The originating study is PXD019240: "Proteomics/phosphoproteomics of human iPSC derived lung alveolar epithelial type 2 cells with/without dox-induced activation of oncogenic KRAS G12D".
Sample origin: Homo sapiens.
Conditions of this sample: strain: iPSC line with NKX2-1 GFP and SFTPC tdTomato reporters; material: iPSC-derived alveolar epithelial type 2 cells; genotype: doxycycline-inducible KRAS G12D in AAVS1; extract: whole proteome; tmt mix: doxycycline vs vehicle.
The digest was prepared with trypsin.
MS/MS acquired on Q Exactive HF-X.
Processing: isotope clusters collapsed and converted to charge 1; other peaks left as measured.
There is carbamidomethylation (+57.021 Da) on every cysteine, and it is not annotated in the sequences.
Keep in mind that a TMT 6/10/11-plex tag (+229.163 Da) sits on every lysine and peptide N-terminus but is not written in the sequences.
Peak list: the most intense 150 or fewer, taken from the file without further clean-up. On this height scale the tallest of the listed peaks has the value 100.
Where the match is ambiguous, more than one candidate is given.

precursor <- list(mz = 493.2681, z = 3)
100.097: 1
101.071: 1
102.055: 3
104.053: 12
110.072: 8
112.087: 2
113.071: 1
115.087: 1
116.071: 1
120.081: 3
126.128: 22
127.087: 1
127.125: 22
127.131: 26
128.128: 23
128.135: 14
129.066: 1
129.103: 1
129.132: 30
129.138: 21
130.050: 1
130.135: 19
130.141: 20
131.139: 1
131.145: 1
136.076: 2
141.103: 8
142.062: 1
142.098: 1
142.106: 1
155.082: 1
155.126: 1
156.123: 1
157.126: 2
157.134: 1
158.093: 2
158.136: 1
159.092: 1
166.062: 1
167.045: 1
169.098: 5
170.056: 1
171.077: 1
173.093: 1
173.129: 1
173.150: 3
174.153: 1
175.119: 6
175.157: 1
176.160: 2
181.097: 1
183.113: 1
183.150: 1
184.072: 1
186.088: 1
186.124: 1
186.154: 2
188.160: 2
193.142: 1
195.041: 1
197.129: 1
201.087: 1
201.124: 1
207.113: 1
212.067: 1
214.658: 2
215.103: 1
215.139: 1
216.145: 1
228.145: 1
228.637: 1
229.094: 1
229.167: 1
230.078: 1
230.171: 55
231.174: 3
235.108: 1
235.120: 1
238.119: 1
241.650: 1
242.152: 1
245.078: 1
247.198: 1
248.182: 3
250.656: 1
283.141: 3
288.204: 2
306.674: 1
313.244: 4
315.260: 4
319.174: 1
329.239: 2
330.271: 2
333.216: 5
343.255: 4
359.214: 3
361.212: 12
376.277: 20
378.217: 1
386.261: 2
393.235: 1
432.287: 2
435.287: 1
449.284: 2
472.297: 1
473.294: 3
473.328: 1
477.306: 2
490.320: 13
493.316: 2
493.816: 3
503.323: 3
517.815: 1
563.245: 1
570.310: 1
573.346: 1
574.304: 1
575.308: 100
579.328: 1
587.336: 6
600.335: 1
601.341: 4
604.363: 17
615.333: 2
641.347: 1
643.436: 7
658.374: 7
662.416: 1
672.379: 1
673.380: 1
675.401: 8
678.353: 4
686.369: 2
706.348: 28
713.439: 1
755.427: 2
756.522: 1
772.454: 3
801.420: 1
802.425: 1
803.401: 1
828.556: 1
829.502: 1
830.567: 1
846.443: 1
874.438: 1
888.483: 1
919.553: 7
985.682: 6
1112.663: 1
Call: MVDMPANNK (high)
Elemental formula: C57[13C]8H110N14[15N]2O18S2 | Error: -0.7 ppm | Share of listed intensity explained: 77% | Bond coverage: 7 of 8 | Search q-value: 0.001 | Observed mass: 1476.782 Da | Stretches of unproven order: V2-D3
Peak identities:
104.053 imm(M)
126.128 reporter ion
127.125 reporter ion
127.131 reporter ion
128.128 reporter ion
128.135 reporter ion
129.132 reporter ion
129.138 reporter ion
130.135 reporter ion
130.141 reporter ion
131.139 reporter ion
131.145 reporter ion
141.103 PA-28 internal
142.106 PA-28 internal isotope
158.093 AN-28 internal
169.098 PA internal
186.088 AN internal
215.103 VD internal
229.094 NN internal
230.171 whole tag
231.174 whole tag isotope
283.141 PAN internal
333.216 a1
361.212 b1
376.277 y1
378.217 y5-17^2+
432.287 a2
473.294 y2-17
490.320 y2
575.308 b3
587.336 y3-17
604.363 y3
658.374 y4-17
675.401 y4
678.353 a4
706.348 b4
755.427 y5-17
772.454 y5
803.401 b5
846.443 a6
874.438 b6